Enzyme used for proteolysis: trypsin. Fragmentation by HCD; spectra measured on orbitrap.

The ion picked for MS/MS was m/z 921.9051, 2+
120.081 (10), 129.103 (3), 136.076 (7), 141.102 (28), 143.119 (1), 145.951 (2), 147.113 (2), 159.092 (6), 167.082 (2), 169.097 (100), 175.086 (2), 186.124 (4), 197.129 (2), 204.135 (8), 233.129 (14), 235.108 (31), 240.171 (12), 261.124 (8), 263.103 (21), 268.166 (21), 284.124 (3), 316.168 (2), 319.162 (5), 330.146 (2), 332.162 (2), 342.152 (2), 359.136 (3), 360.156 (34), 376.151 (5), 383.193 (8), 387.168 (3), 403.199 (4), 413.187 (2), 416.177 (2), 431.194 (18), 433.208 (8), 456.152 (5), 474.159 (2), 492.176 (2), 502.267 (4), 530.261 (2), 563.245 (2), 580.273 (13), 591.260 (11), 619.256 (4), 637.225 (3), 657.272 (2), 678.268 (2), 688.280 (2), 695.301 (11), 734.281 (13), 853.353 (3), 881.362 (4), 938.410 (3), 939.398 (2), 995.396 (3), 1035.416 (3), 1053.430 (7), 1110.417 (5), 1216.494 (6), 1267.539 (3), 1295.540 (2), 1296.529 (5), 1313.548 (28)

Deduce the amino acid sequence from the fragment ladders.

Precursor: m/z 921.9051; charge: 2+; neutral mass: 1841.796 Da.

y series, C-terminal end first, starting from the mass of water plus a proton (19.018):
y1 147.113: +128.095 = K
y2 204.135: +57.022 = G
y3 319.162: +115.027 = D
y4 433.208: +114.046 = N
y5 580.273: +147.065 = F
y6 695.301: +115.028 = D
y8 938.410: +243.109 = possibly D + K, or G + W
y9 1053.430: +115.020 = maybe D
y10 1216.494: +163.064 = Y
y11 1313.548: +97.054 = P
Step from the final y ion to the whole peptide (MH+): 529.25 = a gap that this step does not resolve

b ions: N-terminus first, starting mass one proton (1.007):
b2 263.103: +262.096 = possibly D + F, or M + M
b3 360.156: +97.053 = P
b4 431.194: +71.038 = A
b5 530.261: +99.067 = V

What the steps support is {262.096}PAVPY{115.020}{243.109}DFNDGK; they leave the rest open.

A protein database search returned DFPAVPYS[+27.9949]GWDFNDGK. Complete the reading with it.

262.096 = DF (calculated 262.095)
115.020 = S[+27.9949] (calculated 115.027)
243.109 = GW (calculated 243.101)
Whole peptide: calculated 1841.790 Da, measured 1841.796.

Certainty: fairly high
Identified fragments: [(120.08, "immonium F"), (129.10, "y1-H2O+"), (136.08, "immonium Y"), (141.10, "internal PA-CO"), (147.11, "y1+"), (159.09, "immonium W"), (169.10, "internal PA"), (186.12, "y2-H2O+"), (197.13, "internal VP"), (204.14, "y2+"), (233.13, "internal PY-CO"), (235.11, "a2+"), (261.12, "internal PY"), (263.10, "b2+"), (268.17, "internal PAV"), (316.17, "internal FPA"), (319.16, "y3+"), (332.16, "a3+"), (359.14, "internal S[+27.9949]GW"), (360.16, "b3+"), (376.15, "internal PYS[+27.9949]"), (403.20, "a4+"), (413.19, "b4-H2O+"), (416.18, "y4-NH3+"), (431.19, "b4+"), (433.21, "y4+"), (474.16, "internal S[+27.9949]GWD"), (492.18, "internal DFND"), (502.27, "a5+"), (530.26, "b5+"), (563.25, "y5-NH3+"), (580.27, "y5+"), (619.26, "internal PYS[+27.9949]GW"), (657.27, "y11++"), (678.27, "y6-NH3+"), (695.30, "y6+"), (734.28, "internal PYS[+27.9949]GWD"), (938.41, "y8+"), (1035.42, "y9-H2O+"), (1053.43, "y9+"), (1216.49, "y10+"), (1295.54, "y11-H2O+"), (1296.53, "y11-NH3+"), (1313.55, "y11+")]